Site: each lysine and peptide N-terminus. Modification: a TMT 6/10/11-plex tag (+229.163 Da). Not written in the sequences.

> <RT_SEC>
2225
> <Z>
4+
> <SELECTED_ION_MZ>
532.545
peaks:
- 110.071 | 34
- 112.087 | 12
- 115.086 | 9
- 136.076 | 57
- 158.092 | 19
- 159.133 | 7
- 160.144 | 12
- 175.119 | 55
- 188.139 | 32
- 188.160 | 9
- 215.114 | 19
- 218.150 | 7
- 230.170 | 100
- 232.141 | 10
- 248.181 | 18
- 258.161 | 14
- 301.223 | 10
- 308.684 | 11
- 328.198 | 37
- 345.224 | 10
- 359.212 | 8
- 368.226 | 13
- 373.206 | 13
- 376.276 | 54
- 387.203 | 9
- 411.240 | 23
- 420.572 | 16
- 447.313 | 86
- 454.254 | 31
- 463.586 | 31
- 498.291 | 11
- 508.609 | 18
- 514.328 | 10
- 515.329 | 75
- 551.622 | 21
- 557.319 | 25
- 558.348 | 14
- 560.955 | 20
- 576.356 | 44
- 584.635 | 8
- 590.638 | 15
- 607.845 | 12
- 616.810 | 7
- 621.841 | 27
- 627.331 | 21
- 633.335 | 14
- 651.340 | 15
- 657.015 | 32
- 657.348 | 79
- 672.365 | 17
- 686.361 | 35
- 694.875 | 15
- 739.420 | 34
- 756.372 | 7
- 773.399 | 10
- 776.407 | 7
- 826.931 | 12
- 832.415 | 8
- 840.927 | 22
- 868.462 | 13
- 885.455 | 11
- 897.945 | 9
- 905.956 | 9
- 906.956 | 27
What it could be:
1) EREEKEEYEAK	99%
Theoretical neutral mass: 2126.1464 Da
Intensity explained: 48%
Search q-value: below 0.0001
Precursor neutral mass: 2126.151 Da
Residues the ladder does not order: K5-E6
Explained peaks: 376.276 y1 | 447.313 y2 | 576.356 y3 | 739.420 y4 | 868.462 y5 | 359.212 b1 | 258.161 b2++ | 773.399 b4 | 387.203 b4++ | 420.572 b6+++ | 694.875 b7++ | 463.586 b7+++ | 776.407 b8++ | 840.927 b9++ | 560.955 b9+++ | 584.635 b10+++ | 558.348 y3-H2O | 498.291 b2-NH3 | 627.331 b3-NH3 | 756.372 b4-NH3 | 557.319 b5-NH3++ | 621.841 b6-NH3++ | 686.361 b7-NH3++ | 832.415 b9-NH3++ | 112.087 Imm-R-NH3 | 136.076 Imm-Y | 230.170 whole tag

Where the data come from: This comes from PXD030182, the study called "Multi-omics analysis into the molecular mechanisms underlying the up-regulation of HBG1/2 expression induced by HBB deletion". The sample is from Homo sapiens. Sample conditions: strain: HUDEP2; material: cells; mixed conditions: wild type and HBB knockout. Cleavage enzyme: trypsin. Recorded with HCD fragmentation (instrument: LTQ Orbitrap).